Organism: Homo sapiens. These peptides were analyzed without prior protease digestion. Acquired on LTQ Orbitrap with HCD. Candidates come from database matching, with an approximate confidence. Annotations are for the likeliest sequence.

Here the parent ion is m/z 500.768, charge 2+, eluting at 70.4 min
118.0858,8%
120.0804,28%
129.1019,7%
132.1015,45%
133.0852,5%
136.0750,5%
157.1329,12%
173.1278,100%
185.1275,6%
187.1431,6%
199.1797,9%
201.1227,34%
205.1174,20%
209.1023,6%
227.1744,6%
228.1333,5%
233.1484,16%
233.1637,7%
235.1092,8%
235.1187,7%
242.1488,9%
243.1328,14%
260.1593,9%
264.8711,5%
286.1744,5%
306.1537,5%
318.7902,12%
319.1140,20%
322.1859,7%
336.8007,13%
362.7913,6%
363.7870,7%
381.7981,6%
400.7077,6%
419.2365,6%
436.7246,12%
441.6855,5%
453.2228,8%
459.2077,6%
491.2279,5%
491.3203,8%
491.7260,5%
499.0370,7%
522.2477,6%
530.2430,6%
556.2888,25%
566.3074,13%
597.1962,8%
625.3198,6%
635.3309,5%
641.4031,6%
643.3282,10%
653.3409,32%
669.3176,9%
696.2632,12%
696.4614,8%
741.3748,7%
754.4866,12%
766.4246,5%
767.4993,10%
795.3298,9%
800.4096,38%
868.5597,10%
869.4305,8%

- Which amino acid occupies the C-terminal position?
  Leucine or isoleucine [L/I].

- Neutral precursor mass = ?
  999.521 Da, i.e. (m/z − 1.00728) × 2.

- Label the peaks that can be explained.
  120.08: immonium F; 132.10: y1; 157.13: internal AI-CO; 173.13: a2; 185.13: internal AI; 201.12: b2; 209.10: internal HA; 235.11: y2; 235.12: internal PH; 306.15: internal PHA; 322.19: internal HAI; 400.71: y7++; 419.24: internal PHAI; 453.22: internal FPHA; 522.25: internal PHAIC; 556.29: y5; 635.33: b6-H2O; 653.34: b6; 766.42: b7; 800.41: y7; 869.43: b8

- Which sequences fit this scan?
  SLFPHAICL, probability 99%

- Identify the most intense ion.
  The ion a2 accounts for m/z 173.1278: the first 2 residues (SL), charge 1+, minus CO.

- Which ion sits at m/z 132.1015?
  At m/z 132.1015: y1, corresponding to the last residue (L), charge 1+.

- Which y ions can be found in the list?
  y1, y2, y5 and y7.